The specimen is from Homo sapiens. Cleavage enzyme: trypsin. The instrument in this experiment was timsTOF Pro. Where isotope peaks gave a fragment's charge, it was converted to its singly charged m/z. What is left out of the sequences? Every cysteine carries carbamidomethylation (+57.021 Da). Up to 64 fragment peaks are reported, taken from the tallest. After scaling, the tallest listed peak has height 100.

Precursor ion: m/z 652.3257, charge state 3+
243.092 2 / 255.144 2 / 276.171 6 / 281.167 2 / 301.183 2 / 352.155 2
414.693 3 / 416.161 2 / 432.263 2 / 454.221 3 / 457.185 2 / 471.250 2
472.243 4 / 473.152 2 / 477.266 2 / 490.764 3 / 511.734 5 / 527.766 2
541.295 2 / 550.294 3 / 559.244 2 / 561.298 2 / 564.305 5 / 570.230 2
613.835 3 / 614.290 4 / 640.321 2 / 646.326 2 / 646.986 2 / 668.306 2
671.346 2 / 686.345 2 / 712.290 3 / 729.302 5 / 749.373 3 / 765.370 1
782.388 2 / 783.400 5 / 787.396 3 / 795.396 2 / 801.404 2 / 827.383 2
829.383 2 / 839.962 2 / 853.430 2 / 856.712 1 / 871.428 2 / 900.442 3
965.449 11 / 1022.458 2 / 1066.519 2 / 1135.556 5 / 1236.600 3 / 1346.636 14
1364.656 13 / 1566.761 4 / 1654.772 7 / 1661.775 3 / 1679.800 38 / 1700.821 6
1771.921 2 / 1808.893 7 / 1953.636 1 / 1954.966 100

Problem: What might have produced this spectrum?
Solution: FKDSIQTLGHVDSSGQVH
Posterior probability: 0.99

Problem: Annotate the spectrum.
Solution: 255.144 [y(2) +VH], 614.290 [y(6)], 729.302 [y(7) +D], 414.693 [y(8)^2 +V], 965.449 [y(9) +H], 1022.458 [y(10) +G], 511.734 [y(10)^2], 1135.556 [y(11) +L], 1236.600 [y(12) +T], 1364.656 [y(13) +Q], 1679.800 [y(16) +DSI], 276.171 [b(2) +FK], 564.305 [b(10)^2], 613.835 [b(11)^2 +V], 671.346 [b(12)^2 +D], 1700.821 [b(16)], 900.442 [b(17)^2 +V], 712.290 [y(7)-17], 1346.636 [y(13)-18], 1661.775 [y(16)-18], 749.373 [b(14)-18^2], 646.326 [precursor-18^3], 1954.966 [precursor]

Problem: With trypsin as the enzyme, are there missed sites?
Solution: 1 skipped, after K2.

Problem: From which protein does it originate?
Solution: Sushi domain-containing protein 2 (SUSD2, Q9UGT4), residues 97 to 114.